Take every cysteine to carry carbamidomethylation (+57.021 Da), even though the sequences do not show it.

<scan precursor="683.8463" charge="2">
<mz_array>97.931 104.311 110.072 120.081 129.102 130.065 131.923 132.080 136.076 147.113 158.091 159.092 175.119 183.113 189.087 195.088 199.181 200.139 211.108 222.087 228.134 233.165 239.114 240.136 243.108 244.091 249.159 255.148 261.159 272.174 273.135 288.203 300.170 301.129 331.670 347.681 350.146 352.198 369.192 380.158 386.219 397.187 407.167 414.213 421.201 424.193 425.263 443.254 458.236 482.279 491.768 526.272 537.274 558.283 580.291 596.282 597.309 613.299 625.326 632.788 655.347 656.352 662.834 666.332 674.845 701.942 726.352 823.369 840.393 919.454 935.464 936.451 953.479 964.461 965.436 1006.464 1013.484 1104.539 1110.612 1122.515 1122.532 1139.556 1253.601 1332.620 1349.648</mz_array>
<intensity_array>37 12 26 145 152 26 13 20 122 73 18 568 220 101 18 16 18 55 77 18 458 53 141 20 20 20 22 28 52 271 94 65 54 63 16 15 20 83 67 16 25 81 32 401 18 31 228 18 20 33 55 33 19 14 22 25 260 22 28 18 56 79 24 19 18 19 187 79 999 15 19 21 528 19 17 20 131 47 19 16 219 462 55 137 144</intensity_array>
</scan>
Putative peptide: LNWINEGDHLR
Chance of being right: 0.99
Elemental formula: C60H91N19O18 | Mass error: -0.7 ppm | Explained intensity: 69% | Bonds covered: 9 of 10 | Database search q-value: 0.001 | Neutral mass: 1365.678 Da
Fragment assignments: y7 = 840.393, immonium W = 159.092, y8 = 953.479, y9 = 1139.556, b2 = 228.134, b3 = 414.213, int(WI-CO) = 272.174, y5 = 597.309, y3 = 425.263, y1 = 175.119, y9-NH3 = 1122.532, y6 = 726.352, int(NW-CO) = 273.135, b3-NH3 = 397.187, y7-NH3 = 823.369, b2-NH3 = 211.108, y2 = 288.203, int(NW) = 301.129, a2 = 200.139, y10 = 1253.601, int(WI) = 300.170, immonium H = 110.072, a3 = 386.219, y8-NH3 = 936.451, int(NE) = 244.091, y8-H2O = 935.464, y1-NH3 = 158.091, precursor-H2O²⁺ = 674.845

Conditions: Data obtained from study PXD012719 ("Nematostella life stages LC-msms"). The sample was taken from Nematostella vectensis. Enzyme used for proteolysis: trypsin. Spectra were acquired on Q Exactive. Charge deconvolution was applied to those fragments whose charge was readable.